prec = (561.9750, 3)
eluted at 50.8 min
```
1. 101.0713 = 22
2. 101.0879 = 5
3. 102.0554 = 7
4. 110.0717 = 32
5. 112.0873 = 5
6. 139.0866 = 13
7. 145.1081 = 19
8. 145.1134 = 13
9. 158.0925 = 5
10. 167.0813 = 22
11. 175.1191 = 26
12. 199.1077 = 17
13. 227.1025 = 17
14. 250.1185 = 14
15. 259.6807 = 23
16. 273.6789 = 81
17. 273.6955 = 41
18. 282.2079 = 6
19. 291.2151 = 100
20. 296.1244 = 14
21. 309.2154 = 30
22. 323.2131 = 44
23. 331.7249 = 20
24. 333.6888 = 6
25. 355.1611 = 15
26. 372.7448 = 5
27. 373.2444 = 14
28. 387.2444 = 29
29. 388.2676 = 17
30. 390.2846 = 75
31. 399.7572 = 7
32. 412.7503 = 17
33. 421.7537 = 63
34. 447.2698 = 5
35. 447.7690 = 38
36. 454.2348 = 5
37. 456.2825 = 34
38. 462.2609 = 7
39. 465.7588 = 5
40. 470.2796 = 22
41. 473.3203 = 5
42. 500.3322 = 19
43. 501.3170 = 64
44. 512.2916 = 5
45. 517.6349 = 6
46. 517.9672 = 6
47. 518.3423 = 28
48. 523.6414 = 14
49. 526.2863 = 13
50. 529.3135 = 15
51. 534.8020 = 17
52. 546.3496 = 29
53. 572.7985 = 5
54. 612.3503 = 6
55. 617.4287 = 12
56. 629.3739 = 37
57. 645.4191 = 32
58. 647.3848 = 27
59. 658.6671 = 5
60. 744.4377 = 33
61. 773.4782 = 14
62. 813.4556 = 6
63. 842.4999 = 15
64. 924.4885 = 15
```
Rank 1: [iTRAQ4plex]-K[iTRAQ4plex]EVQS[Phospho]PEQVK[iTRAQ4plex] - firm
PTMs: an iTRAQ 4-plex tag on the N-terminus, an iTRAQ 4-plex tag on K1, phosphorylation on S5 and an iTRAQ 4-plex tag on K10 | Molecular formula: C62[13C]9H123N17[15N]3O24P | Monoisotopic mass: 1682.8970 Da | Explained intensity: 63% | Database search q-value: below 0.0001 | Protein match: Bcl-2-associated transcription factor 1 (Bclaf1, Q8K019) | Measured neutral mass: 1682.903 Da | Residues the ladder does not order: K1-E2
Peaks accounted for: 291.2151 = y1 | 390.2846 = y2 | 518.3423 = y3 | 647.3848 = y4 | 744.4377 = y5 | 546.3496 = b2 | 273.6789 = b2^2 | 645.4191 = b3 | 323.2131 = b3^2 | 773.4782 = b4 | 387.2444 = b4^2 | 500.3322 = y3-H2O | 501.3170 = y3-NH3 | 629.3739 = y4-H2O | 813.4556 = y6-H3PO4 | 842.4999 = b5-H3PO4 | 421.7537 = b5-H3PO4^2 | 470.2796 = b6-H3PO4^2 | 534.8020 = b7-H3PO4^2 | 617.4287 = a3 | 529.3135 = parent-H3PO4^3 | 199.1077 = int(PE-CO) | 227.1025 = int(PE) | 355.1611 = int(PEQ) | 101.0713 = immonium Q | 102.0554 = immonium E | 145.1081 = tag ion

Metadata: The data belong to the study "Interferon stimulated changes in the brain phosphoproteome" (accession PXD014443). Sample species: Mus musculus. Sample conditions: material: primary astrocytes; extract: singly phosphorylated peptides; fraction: 2. Enzyme used for proteolysis: trypsin. Acquisition instrument: Q Exactive.